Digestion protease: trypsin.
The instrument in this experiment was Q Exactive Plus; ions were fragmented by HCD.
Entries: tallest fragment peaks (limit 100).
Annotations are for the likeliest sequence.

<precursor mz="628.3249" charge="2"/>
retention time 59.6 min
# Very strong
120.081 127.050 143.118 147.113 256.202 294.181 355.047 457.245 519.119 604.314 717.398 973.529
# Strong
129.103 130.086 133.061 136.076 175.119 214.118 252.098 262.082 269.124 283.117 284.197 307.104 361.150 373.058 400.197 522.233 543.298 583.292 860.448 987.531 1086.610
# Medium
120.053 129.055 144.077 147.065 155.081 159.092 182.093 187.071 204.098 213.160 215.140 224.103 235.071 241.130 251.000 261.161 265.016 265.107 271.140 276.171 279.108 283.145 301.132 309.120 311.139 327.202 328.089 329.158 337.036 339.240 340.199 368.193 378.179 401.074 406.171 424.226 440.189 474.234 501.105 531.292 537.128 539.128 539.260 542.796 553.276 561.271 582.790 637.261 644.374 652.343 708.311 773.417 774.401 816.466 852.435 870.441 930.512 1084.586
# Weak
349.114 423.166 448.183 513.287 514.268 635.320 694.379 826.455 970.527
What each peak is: nothing assigned
Assignment: unassigned
Precursor neutral mass: 1254.635 Da